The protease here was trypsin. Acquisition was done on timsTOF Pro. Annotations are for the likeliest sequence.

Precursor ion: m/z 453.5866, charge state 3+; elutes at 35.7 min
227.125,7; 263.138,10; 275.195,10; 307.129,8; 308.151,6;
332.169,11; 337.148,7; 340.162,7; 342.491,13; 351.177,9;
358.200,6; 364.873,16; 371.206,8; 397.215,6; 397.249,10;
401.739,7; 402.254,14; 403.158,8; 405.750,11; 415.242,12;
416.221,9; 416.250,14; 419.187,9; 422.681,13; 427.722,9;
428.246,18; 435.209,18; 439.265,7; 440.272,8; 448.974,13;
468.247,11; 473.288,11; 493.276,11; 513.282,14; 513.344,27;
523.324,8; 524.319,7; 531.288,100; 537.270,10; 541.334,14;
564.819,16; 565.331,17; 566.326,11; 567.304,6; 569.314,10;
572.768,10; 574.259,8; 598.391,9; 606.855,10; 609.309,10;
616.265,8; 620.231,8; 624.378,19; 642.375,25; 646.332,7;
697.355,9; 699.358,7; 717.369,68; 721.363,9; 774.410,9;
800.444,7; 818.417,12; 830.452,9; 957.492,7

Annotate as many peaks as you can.
402.254 is y3; 428.246 is b4; 513.282 is y4-H2O; 523.324 is b5-H2O; 531.288 is y4; 541.334 is b5; 624.378 is b6-H2O; 642.375 is b6; 699.358 is y5-H2O; 717.369 is y5; 818.417 is y6; 957.492 is b8

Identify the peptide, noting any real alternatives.
KVAEITWEQVR 99%